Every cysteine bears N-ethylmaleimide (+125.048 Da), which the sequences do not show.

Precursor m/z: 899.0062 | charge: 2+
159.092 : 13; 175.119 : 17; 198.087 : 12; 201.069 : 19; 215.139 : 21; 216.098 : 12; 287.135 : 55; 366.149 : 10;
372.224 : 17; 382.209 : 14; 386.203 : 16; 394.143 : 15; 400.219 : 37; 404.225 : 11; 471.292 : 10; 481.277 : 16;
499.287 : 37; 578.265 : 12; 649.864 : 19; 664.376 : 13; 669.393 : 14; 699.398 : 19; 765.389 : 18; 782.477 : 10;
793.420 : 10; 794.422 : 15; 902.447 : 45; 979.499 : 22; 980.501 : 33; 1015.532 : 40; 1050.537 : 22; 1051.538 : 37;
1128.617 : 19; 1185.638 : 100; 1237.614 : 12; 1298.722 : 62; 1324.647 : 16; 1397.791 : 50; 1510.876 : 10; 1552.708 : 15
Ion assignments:
- y1, 175.119
- y6, 765.389
- y7, 902.447
- y8, 1015.532
- y9, 1128.617
- y10, 1185.638
- y11, 1298.722
- y11(2+), 649.864
- y12, 1397.791
- y12(2+), 699.398
- y13, 1510.876
- b3, 216.098
- b4, 287.135
- b5, 400.219
- b6, 499.287
- b8, 669.393
- b9, 782.477
- b3-18, 198.087
- b5-18, 382.209
- b6-18, 481.277
- a5, 372.224
- a6, 471.292
Candidate: GSAAIVIGILHNFLSER
P(correct): 99%
Modified residues: none
Formula: C81H133N23O23
Calculated monoisotopic mass: 1795.9945 Da
Precursor error: +1.9 ppm
Cleavages seen: 10 of 16
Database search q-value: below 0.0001
Protein match: C11.1, isoform A (c11.1, Q9W350)
Organism: Drosophila melanogaster
Probable second peptide in the scan: EICSWAWEFLTQR/2 at m/z 897.42, with y3 404.225, y5 664.376, y6 793.420, y7 979.499, y8 1050.537

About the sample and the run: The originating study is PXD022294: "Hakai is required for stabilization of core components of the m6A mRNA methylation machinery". The specimen is from Drosophila melanogaster. Conditions of this sample: strain: S2R+; material: cells; genotype: control knockdown (lacZ dsRNA). The protein sample was treated with trypsin for digestion. Instrument: Q Exactive Plus (fragmentation by HCD).